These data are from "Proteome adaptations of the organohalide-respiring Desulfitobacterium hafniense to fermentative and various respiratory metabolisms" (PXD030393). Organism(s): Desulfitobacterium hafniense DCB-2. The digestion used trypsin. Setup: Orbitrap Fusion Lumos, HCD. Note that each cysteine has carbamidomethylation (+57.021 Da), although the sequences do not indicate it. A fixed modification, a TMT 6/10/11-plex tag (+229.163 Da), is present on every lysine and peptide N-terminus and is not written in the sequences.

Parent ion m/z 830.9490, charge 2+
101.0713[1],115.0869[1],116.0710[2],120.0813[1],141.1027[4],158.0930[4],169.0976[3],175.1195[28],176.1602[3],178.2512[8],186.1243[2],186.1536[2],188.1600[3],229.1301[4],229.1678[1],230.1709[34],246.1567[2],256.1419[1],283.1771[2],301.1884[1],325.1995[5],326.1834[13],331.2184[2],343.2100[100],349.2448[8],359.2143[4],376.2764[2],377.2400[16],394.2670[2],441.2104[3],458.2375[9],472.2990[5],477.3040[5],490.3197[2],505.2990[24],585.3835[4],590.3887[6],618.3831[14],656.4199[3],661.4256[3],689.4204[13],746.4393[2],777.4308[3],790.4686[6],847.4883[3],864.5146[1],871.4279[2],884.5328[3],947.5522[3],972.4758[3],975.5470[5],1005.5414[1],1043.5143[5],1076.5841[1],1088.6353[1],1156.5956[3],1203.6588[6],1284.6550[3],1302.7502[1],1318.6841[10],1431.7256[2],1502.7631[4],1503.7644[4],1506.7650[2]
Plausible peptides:
#1 FQLATGQLDN(deam)PAR, secure
Modifications: deamidation on N10; Formula: C70[13C]4H118N19[15N]O23; Monoisotopic mass: 1659.8783 Da; Mass error: +3.1 ppm; Intensity explained: 83%; Bonds covered: 12 of 12; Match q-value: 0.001; Organism: Desulfitobacterium hafniense
Assigned peaks:
  101.0713 imm. Q
  120.0813 imm. F
  141.1027 int. PA-28
  158.0930 y1-17
  169.0976 int. PA
  175.1195 y1
  229.1301 y2-17
  230.1709 whole tag
  246.1567 y2
  325.1995 y3-18
  326.1834 y3-17
  343.2100 y3
  349.2448 a1
  377.2400 b1
  441.2104 y4-17
  458.2375 y4
  477.3040 a2
  505.2990 b2
  590.3887 a3
  618.3831 b3
  661.4256 a4
  689.4204 b4
  790.4686 b5
  847.4883 b6
  871.4279 y8
  947.5522 a7
  972.4758 y9
  975.5470 b7
  1043.5143 y10
  1088.6353 b8
  1156.5956 y11
  1203.6588 b9
  1284.6550 y12
  1318.6841 b10